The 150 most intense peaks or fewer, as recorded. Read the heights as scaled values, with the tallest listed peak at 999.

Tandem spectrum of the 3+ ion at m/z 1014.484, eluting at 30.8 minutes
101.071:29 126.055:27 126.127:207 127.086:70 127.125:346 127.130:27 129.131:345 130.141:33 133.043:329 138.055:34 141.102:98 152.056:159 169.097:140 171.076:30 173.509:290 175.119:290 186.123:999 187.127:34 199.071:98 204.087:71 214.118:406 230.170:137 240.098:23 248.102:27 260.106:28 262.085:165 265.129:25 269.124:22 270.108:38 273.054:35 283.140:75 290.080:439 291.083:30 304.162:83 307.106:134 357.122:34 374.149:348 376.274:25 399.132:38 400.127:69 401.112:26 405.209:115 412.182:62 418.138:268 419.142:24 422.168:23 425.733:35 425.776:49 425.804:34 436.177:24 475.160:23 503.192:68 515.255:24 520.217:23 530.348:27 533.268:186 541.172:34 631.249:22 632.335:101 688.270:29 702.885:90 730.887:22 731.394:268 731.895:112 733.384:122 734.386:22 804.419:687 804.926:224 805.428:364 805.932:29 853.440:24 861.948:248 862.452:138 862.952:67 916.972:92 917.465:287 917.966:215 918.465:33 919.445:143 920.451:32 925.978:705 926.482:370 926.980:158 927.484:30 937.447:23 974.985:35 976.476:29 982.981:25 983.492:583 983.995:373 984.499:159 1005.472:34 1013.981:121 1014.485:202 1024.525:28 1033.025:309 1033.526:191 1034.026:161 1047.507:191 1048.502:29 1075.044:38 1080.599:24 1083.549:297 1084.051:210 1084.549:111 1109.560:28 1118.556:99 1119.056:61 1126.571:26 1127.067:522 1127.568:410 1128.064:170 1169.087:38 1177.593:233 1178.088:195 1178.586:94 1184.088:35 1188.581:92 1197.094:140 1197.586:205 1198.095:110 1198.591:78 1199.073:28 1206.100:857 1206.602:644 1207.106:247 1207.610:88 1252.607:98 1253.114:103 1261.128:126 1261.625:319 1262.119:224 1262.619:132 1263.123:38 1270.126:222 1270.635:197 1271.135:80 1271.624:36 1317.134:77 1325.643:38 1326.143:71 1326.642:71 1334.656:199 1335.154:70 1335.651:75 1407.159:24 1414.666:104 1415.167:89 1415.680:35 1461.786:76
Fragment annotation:
175.12  y1
304.16  y2
405.21  y3
533.27  y4
632.34  y5
733.38  y6
804.42  y7
919.45  y8
1047.51  y9
702.89  y10^2
1461.79  y11
731.39  y11^2
861.95  y13^2
925.98  y14^2
983.49  y15^2
1033.03  y16^2
1083.55  y17^2
1127.07  y18^2
1177.59  y19^2
1206.10  y20^2
1270.13  y21^2
1334.66  y22^2
1414.67  y23^2
976.48  y24^3
214.12  b2
374.15  b3
503.19  b4
631.25  b5
688.27  b6
515.26  y4-H2O
853.44  y13-NH3^2
916.97  y14-H2O^2
917.47  y14-NH3^2
974.99  y15-NH3^2
1075.04  y17-NH3^2
1118.56  y18-NH3^2
1169.09  y19-NH3^2
1197.09  y20-H2O^2
1261.13  y21-H2O^2
1261.63  y21-NH3^2
1325.64  y22-H2O^2
1326.14  y22-NH3^2
357.12  b3-NH3
186.12  a2
1014.49  precursor^3
260.11  VC[Carbamidomethyl] internal
262.09  C[Carbamidomethyl]E-CO internal
290.08  C[Carbamidomethyl]E internal
400.13  C[Carbamidomethyl]EQ-H2O internal
418.14  C[Carbamidomethyl]EQ internal
475.16  C[Carbamidomethyl]EQG internal
101.07  imm Q
133.04  imm C(cam)
230.17  cleaved tag
126.13  reporter ion
127.13  reporter ion
127.13  reporter ion
129.13  reporter ion
130.14  reporter ion
187.13  a2 M+1
291.08  C[Carbamidomethyl]E internal M+1
419.14  C[Carbamidomethyl]EQ internal M+1
731.90  y11^2 M+1
734.39  y6 M+1
805.43  y7 M+1
862.45  y13^2 M+1
862.95  y13^2 M+2
917.97  y14-NH3^2 M+1
918.47  y14-NH3^2 M+2
920.45  y8 M+1
926.48  y14^2 M+1
926.98  y14^2 M+2
927.48  y14^2 M+3
984.00  y15^2 M+1
984.50  y15^2 M+2
1033.53  y16^2 M+1
1034.03  y16^2 M+2
1048.50  y9 M+1
1084.05  y17^2 M+1
1084.55  y17^2 M+2
1119.06  y18-NH3^2 M+1
1127.57  y18^2 M+1
1128.06  y18^2 M+2
1178.09  y19^2 M+1
1178.59  y19^2 M+2
1197.59  y20-H2O^2 M+1
1198.10  y20-H2O^2 M+2
1198.59  y20-H2O^2 M+3
1206.60  y20^2 M+1
1207.11  y20^2 M+2
1207.61  y20^2 M+3
1262.12  y21-NH3^2 M+1
1262.62  y21-NH3^2 M+2
1263.12  y21-NH3^2 M+3
1270.64  y21^2 M+1
1271.14  y21^2 M+2
1326.64  y22-NH3^2 M+1
1335.15  y22^2 M+1
1335.65  y22^2 M+2
1415.17  y23^2 M+1
1415.68  y23^2 M+2
Likeliest peptide: NVC[Carbamidomethyl]EQGTSTVDQNFGK[TMT6plex]QDATVQTER (prob. 0.99)
PTMs: carbamidomethylation on C3 and a TMT 6/10/11-plex tag on K16
Molecular formula: C121[13C]4H202N37[15N]O48S
Bonds covered: 23 of 24
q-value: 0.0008
Stretches of unproven order: N13-F14

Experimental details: The sample material stems from Homo sapiens. Recorded for this sample: material: pituitary tumour tissue; clinical group: non-functioning pituitary tumour; extract: TiO2 phosphopeptide enrichment; tmt channels: non-invasive/non-recurrent (126), invasive (127, 129), recurrent (130); fraction: bRPLC fraction 5. enzyme=trypsin. Fragmentation was carried out by HCD, with LTQ Orbitrap as the instrument.